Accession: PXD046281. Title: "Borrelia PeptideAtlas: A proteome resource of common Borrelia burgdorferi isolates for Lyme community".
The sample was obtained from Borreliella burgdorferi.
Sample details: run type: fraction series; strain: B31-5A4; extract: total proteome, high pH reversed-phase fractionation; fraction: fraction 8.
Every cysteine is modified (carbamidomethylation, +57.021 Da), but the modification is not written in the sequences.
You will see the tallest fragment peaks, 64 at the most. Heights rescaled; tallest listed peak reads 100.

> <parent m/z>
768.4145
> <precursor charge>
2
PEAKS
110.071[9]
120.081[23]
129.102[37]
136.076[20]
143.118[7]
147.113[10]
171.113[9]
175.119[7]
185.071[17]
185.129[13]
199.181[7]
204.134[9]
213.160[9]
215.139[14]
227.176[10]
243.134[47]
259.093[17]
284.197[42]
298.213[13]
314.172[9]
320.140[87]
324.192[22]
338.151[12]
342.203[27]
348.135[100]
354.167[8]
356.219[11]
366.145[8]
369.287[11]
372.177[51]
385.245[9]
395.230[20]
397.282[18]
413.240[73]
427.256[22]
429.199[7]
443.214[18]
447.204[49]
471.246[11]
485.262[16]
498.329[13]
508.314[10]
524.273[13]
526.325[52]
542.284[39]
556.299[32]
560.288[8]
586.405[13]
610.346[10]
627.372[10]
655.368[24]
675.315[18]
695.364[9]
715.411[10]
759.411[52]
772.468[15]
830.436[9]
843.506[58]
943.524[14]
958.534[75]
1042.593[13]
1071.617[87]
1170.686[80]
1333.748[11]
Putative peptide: W(+15.99)YVIDAADRILGK [99%]
Modifications: oxidation on W1; Chemical formula: C71H110N18O20; Theoretical neutral mass: 1534.8144 Da; Precursor mass error: +0.0 ppm; Cleavages seen: 9 of 12; Observed mass: 1534.814 Da; Order not shown by the fragments: A7-D8, R9-L11
Marked peaks: y1-H2O (129.102), immonium Y (136.076), int(LG-CO) (143.118), y1 (147.113), int(LG) (171.113), int(IL-CO) (199.181), y2 (204.134), int(VI) (213.160), int(IL) (227.176), int(ILG) (284.197), a2 (338.151), b2-H2O (348.135), b2 (366.145), b3-H2O (447.204), b4-H2O (560.288), y5 (586.405), b5-H2O (675.315), b12^2 (695.364), prec-H2O^2 (759.411), y7 (772.468), y8 (843.506), y9 (958.534), y10 (1071.617), y11 (1170.686), y12 (1333.748)